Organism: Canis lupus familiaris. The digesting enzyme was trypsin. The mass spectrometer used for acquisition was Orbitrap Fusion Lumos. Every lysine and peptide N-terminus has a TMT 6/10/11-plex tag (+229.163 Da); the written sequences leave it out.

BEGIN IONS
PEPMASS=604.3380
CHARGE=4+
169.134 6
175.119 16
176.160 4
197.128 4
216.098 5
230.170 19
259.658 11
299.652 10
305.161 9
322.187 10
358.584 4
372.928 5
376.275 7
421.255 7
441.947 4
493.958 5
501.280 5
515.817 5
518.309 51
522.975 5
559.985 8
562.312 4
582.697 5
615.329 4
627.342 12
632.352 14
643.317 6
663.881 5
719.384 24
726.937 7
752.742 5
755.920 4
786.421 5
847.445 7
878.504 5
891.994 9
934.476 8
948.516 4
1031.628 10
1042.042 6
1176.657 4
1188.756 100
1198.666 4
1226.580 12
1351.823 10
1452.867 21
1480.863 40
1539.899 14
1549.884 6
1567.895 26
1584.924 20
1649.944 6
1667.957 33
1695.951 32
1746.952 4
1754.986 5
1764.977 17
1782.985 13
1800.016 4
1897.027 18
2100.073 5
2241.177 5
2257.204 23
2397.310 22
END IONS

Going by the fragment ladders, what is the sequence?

The precursor m/z of 604.3380 at charge 4+ translates to a neutral mass of 2413.323 Da.

Stepping through the y ions from the C-terminus, beginning from water plus a proton (19.018):
y1 175.119: +156.101 = R
y2 322.187: +147.068 = F
y3 421.255: +99.068 = V
y4 518.309: +97.054 = P
y5 632.352: +114.043 = N
y6 719.384: +87.032 = S
y7 847.445: +128.061 = Q
y8 934.476: +87.031 = S
y10 1226.580: +292.104 = possibly E + Y (order not shown)
Last y ion to whole peptide (MH+): 1187.75 = a stretch that the mass alone does not identify

The b ions, taken from the N-terminus, build up from a proton (1.007):
b? 1188.756: +1187.749 = a stretch that the mass alone does not identify
b? 1351.823: +163.067 = Y
b? 1480.863: +129.040 = E
b? 1567.895: +87.032 = S
b? 1695.951: +128.056 = Q
b? 1782.985: +87.034 = S
b? 1897.027: +114.042 = N

These steps get as far as [1187.749 Da]YESQSNPVFR, leaving the gaps open.

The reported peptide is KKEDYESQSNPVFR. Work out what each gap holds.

The gap of 1187.749 is (+229.16)-K(+229.16)K(+229.16)ED, calculated 1187.748.
The peptide's calculated mass is 2413.321 Da.

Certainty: 99%
Matched peaks: {"175.119": "y1+", "322.187": "y2+", "421.255": "y3+", "518.309": "y4+", "259.658": "y4++", "632.352": "y5+", "719.384": "y6+", "847.445": "y7+", "934.476": "y8+", "1226.580": "y10+", "358.584": "b3+++", "1188.756": "b4+", "1351.823": "b5+", "1480.863": "b6+", "1567.895": "b7+", "1695.951": "b8+", "1782.985": "b9+", "891.994": "b9++", "1897.027": "b10+", "305.161": "y2-NH3+", "501.280": "y4-NH3+", "615.329": "y5-NH3+", "1549.884": "b7-H2O+", "1764.977": "b9-H2O+", "1452.867": "a6+", "1539.899": "a7+", "1667.957": "a8+", "1754.986": "a9+", "169.134": "int(PV-CO)", "197.128": "int(PV)", "216.098": "int(SQ)", "230.170": "cleaved tag"}